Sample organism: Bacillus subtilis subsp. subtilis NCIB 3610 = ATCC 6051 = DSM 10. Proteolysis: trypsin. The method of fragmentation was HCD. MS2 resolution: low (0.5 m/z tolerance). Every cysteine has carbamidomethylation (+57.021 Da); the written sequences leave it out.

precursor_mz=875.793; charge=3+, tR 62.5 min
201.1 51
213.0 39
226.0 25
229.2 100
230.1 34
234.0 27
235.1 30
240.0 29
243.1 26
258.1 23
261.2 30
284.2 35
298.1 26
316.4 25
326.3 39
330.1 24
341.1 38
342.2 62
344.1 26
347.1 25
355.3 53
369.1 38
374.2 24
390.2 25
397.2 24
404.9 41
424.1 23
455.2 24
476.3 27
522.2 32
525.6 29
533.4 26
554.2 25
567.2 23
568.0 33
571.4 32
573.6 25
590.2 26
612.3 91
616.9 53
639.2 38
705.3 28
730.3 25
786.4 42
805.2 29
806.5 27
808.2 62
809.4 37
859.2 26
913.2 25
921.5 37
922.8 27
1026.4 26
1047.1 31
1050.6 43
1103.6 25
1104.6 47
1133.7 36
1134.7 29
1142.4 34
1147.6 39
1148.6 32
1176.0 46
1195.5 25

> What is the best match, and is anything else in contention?
RLSLAAPVLETVYANLQM(+15.99)YEAEK
Chance of being right: 99%

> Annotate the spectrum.
y3 +AEK at 347.1; y4 +E at 476.3; y5 +Y at 639.2; y6 +M(+15.99) at 786.4; y9++ +NLQ at 571.4; b6 at 612.3; b7++ +P at 355.3; b8++ +V at 404.9; b9 +L at 921.5; b10 +E at 1050.6; b21++ at 1176.0; y2-H2O at 258.1; y3-NH3 at 330.1; y10-NH3 at 1195.5; b11-H2O++ at 567.2

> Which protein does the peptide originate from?
Uncharacterized oxidoreductase YkpB (ykpB, O31717), residues 281 to 303.